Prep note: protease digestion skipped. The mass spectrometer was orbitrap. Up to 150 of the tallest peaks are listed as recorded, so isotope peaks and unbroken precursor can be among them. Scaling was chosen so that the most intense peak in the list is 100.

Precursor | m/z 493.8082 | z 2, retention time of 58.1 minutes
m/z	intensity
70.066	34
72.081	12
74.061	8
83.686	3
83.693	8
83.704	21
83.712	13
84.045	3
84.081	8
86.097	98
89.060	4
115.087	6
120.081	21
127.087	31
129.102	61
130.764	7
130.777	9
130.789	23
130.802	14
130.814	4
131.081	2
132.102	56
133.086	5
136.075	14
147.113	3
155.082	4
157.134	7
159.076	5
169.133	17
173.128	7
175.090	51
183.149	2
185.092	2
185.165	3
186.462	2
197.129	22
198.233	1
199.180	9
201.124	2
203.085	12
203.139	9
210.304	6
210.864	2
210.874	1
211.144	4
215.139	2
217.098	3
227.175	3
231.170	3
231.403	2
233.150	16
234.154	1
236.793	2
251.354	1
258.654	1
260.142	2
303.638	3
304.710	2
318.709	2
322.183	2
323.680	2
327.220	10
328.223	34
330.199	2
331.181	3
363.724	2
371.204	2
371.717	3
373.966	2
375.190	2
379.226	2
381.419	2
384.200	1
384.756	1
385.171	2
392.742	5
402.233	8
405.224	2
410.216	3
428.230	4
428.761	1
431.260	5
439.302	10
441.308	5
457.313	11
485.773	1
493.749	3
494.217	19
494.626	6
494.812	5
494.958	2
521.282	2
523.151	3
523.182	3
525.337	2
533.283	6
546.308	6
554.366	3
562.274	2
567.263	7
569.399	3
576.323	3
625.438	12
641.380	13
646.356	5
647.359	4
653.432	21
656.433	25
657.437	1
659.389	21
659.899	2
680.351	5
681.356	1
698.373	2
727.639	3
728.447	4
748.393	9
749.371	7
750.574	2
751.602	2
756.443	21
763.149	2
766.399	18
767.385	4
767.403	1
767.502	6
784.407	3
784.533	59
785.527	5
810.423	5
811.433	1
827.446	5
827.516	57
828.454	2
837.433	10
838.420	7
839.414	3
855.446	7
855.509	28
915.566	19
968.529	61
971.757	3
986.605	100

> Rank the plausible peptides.
AMKSKLPVL
Probability correct: 0.99

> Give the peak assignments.
70.066 imm P, 72.081 imm V, 84.081 imm K-NH3, 86.097 imm L/I, 132.102 y1, 175.090 a2, 203.085 b2, 231.170 y2, 328.223 y3, 330.199 b6^2+, 331.181 b3, 441.308 y4, 457.313 int(KSKL), 546.308 b5, 569.399 y5, 641.380 b6-H2O, 656.433 y6, 657.437 y6 13C, 659.389 b6, 728.447 a7, 756.443 b7, 767.502 y7-NH3, 784.533 y7, 827.516 a8, 855.509 b8, 915.566 y8, 986.605 p

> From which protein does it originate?
Serine/threonine/tyrosine-interacting protein (STYX, Q8WUJ0), residues 44 to 52.